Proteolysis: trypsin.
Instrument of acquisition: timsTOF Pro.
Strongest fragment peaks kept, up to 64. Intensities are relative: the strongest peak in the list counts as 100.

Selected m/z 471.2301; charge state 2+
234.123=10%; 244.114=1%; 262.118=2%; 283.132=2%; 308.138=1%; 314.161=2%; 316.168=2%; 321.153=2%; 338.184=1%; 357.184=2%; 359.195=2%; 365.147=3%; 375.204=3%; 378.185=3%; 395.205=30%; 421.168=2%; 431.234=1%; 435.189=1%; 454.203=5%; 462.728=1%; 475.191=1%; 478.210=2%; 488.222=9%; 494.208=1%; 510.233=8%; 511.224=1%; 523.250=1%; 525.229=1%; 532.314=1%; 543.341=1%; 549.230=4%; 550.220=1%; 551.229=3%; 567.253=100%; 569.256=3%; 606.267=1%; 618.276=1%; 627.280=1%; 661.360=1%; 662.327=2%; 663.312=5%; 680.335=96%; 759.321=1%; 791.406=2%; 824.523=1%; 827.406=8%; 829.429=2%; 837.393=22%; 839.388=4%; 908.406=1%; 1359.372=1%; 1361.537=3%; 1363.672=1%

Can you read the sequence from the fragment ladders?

The precursor, m/z 471.2301 with charge state 2+, has neutral mass 940.446 Da.

y ladder, read from the C-terminal end, beginning with water plus a proton (19.018):
y2 338.184: +319.166 = a gap (could be R + Y, in either order)
y3 395.205: +57.021 = G
y4 510.233: +115.028 = D
y5 567.253: +57.020 = G
y6 680.335: +113.082 = L/I
y7 827.406: +147.071 = F
Mass difference, last y ion to MH+: 114.05 = N

Reading the b ions from the N-terminus, with a proton (1.007) as the start:
b2 262.118: +261.111 = a gap (could be F + N, in either order)
b3 375.204: +113.086 = L/I

Together the steps give NFLGDG<319.166>, with each open stretch written as its mass. L = Leu or Ile.

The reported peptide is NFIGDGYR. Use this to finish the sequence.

319.166 = YR (calculated 319.164)
Whole peptide: calculated 940.440 Da, measured 940.446.

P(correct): 99%
Peak identities: 234.123 -> a_2, 262.118 -> b_2, 321.153 -> y_2-NH3, 338.184 -> y_2, 375.204 -> b_3, 395.205 -> y_3, 510.233 -> y_4, 567.253 -> y_5, 662.327 -> y_6-H2O, 663.312 -> y_6-NH3, 680.335 -> y_6, 827.406 -> y_7